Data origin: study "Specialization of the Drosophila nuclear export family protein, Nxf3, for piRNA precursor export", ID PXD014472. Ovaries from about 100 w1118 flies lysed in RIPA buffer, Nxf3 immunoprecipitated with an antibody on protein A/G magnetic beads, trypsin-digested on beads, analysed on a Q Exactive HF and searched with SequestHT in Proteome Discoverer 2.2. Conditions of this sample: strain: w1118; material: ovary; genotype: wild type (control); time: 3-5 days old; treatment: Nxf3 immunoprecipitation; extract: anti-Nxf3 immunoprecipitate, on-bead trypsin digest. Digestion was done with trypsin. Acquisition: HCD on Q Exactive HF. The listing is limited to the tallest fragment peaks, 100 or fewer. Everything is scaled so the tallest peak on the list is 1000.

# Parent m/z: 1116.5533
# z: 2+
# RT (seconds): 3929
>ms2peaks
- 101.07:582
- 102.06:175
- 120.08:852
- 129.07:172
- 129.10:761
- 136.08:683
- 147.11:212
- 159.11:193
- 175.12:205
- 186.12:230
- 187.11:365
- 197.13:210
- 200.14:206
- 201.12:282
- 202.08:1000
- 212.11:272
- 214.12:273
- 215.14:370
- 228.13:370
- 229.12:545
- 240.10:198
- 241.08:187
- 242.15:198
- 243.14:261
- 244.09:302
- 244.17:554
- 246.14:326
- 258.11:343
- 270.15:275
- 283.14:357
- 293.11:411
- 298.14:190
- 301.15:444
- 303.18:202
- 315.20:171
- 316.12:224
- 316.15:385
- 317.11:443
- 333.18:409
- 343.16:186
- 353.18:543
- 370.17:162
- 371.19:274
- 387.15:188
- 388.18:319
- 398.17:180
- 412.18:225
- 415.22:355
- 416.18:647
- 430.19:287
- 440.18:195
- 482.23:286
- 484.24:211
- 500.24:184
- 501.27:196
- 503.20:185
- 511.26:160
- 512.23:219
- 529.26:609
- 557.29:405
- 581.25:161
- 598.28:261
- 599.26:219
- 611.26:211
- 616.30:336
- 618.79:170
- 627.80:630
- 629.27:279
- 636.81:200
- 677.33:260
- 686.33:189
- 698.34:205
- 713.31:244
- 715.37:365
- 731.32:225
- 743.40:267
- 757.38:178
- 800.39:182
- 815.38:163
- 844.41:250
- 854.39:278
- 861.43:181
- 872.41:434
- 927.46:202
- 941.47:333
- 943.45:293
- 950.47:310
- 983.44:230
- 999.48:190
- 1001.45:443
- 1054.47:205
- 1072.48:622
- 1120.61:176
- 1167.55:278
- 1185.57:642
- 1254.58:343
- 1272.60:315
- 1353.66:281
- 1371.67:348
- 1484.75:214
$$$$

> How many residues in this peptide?
20 amino acid residues.

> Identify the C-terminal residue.
Leucine or isoleucine, written L/I.

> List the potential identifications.
ELQEEKDEALSVLDSNVSNL
Chance of being right: 99%

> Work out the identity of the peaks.
  101.07 Imm-Q
  102.06 a1
  159.11 internal SV-28
  186.12 internal NV-28
  187.11 internal SV
  201.12 internal LS
  202.08 internal SN
  214.12 internal NV
  215.14 a2
  228.13 y2-18
  229.12 y2-17
  240.10 internal QE-18
  242.15 internal LQ
  243.14 b2
  246.14 y2
  258.11 internal QE
  283.14 internal SNV-18
  301.15 internal SNV
  316.12 internal DEA
  316.15 y3-17
  317.11 internal DSN
  333.18 y3
  353.18 b3-18
  371.19 b3
  388.18 internal SNVS
  415.22 y4-17
  416.18 internal DSNV
  430.19 internal LDSN
  482.23 b4-18
  500.24 b4
  529.26 y5-17
  611.26 b5-18
  616.30 y6-17
  627.80 b11-18^2+
  629.27 b5
  636.81 b11^2+
  677.33 b12-18^2+
  686.33 b12^2+
  731.32 y7-17
  757.38 b6
  800.39 b14^2+
  844.41 y8-17
  854.39 b7-18
  861.43 y8
  872.41 b7
  941.47 b17-18^2+
  950.47 b17^2+
  983.44 b8-18
  1001.45 b8
  1054.47 b9-18
  1072.48 b9
  1167.55 b10-18
  1185.57 b10
  1254.58 b11-18
  1272.60 b11
  1353.66 b12-18
  1371.67 b12
  1484.75 b13

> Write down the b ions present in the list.
b2, b3, b4, b5, b6, b7, b8, b9, b10, b11, b12, b13, b14 and b17.